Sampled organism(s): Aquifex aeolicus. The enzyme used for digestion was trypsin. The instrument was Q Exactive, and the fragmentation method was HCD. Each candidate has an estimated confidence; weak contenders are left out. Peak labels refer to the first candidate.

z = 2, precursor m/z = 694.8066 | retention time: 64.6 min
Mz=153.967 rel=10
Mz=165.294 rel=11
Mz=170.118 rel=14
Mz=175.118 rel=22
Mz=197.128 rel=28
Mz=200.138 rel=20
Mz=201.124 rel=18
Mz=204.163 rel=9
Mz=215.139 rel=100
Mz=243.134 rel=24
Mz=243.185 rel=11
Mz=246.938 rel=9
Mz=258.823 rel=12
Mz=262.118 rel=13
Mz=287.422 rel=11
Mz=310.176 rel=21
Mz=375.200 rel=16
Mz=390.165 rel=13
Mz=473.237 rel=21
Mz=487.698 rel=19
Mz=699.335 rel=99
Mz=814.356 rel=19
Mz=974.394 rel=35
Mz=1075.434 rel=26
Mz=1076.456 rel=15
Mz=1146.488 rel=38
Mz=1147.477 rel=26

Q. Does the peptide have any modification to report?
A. Yes. On the peptide: carbamidomethylation on C5.

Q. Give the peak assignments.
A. y2 +YK at 310.176; y3 +Y at 473.237; y5 +PE at 699.335; y6 +D at 814.356; y7 +C[+57.0215] at 974.394; y7++ at 487.698; y8 +T at 1075.434; y9 +A at 1146.488; b2 +EI at 243.134; a2 at 215.139; int(PEY) at 390.165

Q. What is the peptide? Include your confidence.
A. EIATC[+57.0215]DPEYYK - 99%

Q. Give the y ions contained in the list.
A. y2, y3, y5, y6, y7, y8 and y9.